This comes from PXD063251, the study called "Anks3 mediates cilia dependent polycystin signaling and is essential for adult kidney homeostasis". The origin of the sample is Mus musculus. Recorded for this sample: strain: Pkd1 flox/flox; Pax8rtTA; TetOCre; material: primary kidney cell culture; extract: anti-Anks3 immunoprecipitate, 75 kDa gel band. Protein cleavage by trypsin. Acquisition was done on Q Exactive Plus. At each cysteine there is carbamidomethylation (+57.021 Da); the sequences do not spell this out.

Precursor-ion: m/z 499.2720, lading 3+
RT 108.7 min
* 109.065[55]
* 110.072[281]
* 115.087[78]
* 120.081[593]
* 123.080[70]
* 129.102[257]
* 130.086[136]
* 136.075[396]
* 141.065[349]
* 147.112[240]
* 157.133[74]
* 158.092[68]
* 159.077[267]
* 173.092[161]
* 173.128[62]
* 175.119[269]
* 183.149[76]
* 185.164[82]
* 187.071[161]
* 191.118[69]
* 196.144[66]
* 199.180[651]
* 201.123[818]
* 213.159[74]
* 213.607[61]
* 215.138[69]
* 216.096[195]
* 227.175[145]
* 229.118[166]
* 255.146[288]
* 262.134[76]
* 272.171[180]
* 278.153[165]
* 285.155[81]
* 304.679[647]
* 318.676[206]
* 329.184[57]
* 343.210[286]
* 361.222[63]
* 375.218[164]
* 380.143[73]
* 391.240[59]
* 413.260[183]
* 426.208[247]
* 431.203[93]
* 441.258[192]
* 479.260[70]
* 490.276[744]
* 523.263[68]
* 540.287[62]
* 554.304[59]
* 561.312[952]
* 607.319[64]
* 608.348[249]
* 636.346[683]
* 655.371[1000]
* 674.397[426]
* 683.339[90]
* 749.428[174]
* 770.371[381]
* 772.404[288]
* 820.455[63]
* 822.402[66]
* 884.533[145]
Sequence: ADPGRDPLLAFAPR
Posterior probability: 99%
Other contenders: none found
PTMs: none
Formula: C67H106N20O19
Calculated monoisotopic mass: 1494.7943 Da
Error: -0.1 ppm
Explained intensity: 44%
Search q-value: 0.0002
From protein: Leucine zipper putative tumor suppressor 3 (Lzts3, A2AHG0)
Location: 41-54
Taxon: Mus musculus
Peaks accounted for: 175.119 y1, 272.171 y2, 343.210 y3, 490.276 y4, 561.312 y5, 674.397 y6, 884.533 y8, 655.371 y12^2, 187.071 b2, 822.402 b8, 158.092 y1-NH3, 255.146 y2-NH3, 159.077 a2, 426.208 int. DPGR, 523.263 int. PGRDP, 636.346 int. PGRDPL, 120.081 imm(F)